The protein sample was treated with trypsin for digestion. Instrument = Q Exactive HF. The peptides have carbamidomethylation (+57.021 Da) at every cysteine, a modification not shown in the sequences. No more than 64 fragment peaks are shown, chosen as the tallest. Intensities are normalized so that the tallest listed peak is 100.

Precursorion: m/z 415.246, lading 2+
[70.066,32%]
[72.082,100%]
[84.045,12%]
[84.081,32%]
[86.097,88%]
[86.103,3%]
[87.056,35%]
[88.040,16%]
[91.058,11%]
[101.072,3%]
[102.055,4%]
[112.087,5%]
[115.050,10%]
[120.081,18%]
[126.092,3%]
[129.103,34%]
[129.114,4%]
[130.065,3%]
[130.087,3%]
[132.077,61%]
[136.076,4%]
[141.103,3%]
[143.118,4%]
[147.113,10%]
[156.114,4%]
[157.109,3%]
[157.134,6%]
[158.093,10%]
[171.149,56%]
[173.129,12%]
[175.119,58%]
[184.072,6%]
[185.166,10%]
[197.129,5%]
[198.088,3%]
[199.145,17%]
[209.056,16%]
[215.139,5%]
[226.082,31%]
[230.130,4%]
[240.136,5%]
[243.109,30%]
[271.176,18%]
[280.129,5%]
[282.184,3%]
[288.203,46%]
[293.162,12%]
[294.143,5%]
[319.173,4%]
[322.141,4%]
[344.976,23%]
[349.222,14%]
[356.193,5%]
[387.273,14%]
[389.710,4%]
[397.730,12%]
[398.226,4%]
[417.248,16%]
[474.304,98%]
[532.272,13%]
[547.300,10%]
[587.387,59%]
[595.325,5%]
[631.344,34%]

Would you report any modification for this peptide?
No, there is none to report.

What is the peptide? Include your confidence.
  NQLSVLR [0.98]

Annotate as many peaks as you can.
imm. V 72.082, imm. Q-NH3 84.045, imm. L/I 86.097, a1 87.056, imm. Q 101.072, imm. R-NH3 112.087, imm. R 129.114, y1-H2O 157.109, y1-NH3 158.093, y1 175.119, b2-NH3 226.082, b2 243.109, y2-NH3 271.176, y2 288.203, y6-H2O++ 349.222, b3 356.193, y3 387.273, y4 474.304, y5 587.387

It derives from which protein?
Disease resistance R13L4/SHOC-2-like LRR domain-containing protein (DPMN_009309, A0A9D4RZY1), residues 274 to 280.

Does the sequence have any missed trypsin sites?
None present.

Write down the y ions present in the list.
y1, y2, y3, y4 and y5.